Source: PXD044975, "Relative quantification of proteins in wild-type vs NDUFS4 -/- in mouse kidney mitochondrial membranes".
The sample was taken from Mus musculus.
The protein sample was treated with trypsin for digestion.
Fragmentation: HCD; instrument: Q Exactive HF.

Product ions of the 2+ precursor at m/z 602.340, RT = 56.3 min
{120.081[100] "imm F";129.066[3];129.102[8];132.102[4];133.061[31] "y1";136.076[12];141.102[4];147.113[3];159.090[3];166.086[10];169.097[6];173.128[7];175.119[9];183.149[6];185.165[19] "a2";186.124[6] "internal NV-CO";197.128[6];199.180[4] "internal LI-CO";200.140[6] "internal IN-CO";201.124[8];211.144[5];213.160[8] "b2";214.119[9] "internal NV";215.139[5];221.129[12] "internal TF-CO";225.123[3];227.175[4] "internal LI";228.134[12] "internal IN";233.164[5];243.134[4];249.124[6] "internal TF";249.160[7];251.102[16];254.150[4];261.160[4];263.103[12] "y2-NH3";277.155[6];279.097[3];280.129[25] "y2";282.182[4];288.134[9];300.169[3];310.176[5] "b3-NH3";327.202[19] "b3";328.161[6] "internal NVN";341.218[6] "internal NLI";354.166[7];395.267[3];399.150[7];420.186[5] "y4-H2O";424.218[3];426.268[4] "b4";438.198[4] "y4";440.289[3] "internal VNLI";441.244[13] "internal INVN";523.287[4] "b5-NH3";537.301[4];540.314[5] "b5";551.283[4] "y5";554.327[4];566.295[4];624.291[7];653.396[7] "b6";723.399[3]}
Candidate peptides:
1) VINVNLIGTFN - very high, 99%
Modifications: none; Formula: C55H90N14O16; Calculated mass: 1202.6659 Da; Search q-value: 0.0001; Taxon: Mus musculus; Measured neutral mass: 1202.665 Da; Residues the ladder does not order: V1-I2, G8-T9